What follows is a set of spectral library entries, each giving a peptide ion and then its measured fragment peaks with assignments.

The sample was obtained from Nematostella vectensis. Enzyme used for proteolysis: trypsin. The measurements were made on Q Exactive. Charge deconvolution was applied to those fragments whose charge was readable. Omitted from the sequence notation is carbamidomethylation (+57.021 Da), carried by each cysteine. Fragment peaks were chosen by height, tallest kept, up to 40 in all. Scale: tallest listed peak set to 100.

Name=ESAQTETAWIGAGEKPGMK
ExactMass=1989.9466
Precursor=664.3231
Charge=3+
ProductMz abundance Ion
-----------------------------
159.092   19        imm W
171.076   5
189.087   5         a2
199.071   9         b2-H2O
200.103   12        int AQ
213.087   4         int TE-H2O
224.103   10
231.098   5         int TE
252.098   5
258.123   4         int AW
270.108   10        b3-H2O
272.176   5
287.135   12        int SAQ
297.119   6
359.171   5         int TAW
385.171   5
432.228   27        y4
470.203   4
481.203   4
496.204   5
499.213   5         b5-H2O
551.328   7
560.323   7         y5
607.391   5
728.349   6
746.387   20        y7
817.421   14        y8
874.444   100       y9
919.493   8
987.530   49        y10
1173.610  24        y11
1244.646  12        y12
1345.691  25        y13
1443.694  10
1474.732  19        y14
1575.780  36        y15
1686.815  16        y16-NH3
1703.839  7         y16
1740.837  4
1774.879  5         y17
END
Match confidence: 99%

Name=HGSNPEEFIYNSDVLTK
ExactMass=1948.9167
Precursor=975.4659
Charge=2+
ProductMz abundance Ion
-----------------------------
136.075   4         imm Y
147.112   6         y1
187.808   3
195.088   33        b2
202.082   3         int SN
215.138   4         int LT
230.151   4         y2-H2O
248.161   22        y2
261.160   3         int FI
282.119   5         b3
361.245   20        y3
378.153   10        b4-H2O
396.162   26        b4
449.691   4         b8++
454.250   4
460.312   14        y4
480.174   5         int YNSD
495.211   3
608.293   3
622.254   4         b6
662.373   4         y6
733.288   3         b7-H2O
751.302   5         b7
776.417   4         y7
786.369   4
787.360   3
898.369   14        b8
931.533   10
939.481   17        y8
966.462   10        precursor-H2O++
1011.455  24        b9
1028.603  25
1136.565  4
1199.633  4         y10
1397.734  4
1490.615  21        b13
1554.765  18        y13
1589.707  5         b14
1932.895  27
1950.931  100
END
Match confidence: 99%

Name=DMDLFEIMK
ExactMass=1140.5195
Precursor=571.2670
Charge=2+
ProductMz abundance Ion
-----------------------------
84.045    7         imm E-H2O
84.081    10        imm K-NH3
86.097    72        imm L/I
87.056    5
88.040    9         a1
102.055   6         imm E
104.053   16        imm M
110.072   7
120.081   25        imm F
129.102   15        y1-H2O
130.065   5
130.086   7         y1-NH3
136.076   19
147.113   17        y1
153.066   10
157.133   6
159.091   10
169.133   5
171.077   88
183.149   5
185.092   5
187.108   34
201.123   11        int DL-CO
219.080   100       a2
229.118   8         int DL
247.075   26        b2
249.160   6
277.118   18        int FE
278.153   20        y2
359.119   8
362.102   28        b3
376.185   9         int DLF
390.201   13        int LFE
391.240   10        y3
505.230   22        int DLFE
520.280   9         y4
618.312   5
667.347   27        y5
780.431   13        y6
895.458   47        y7
END
Match confidence: 99%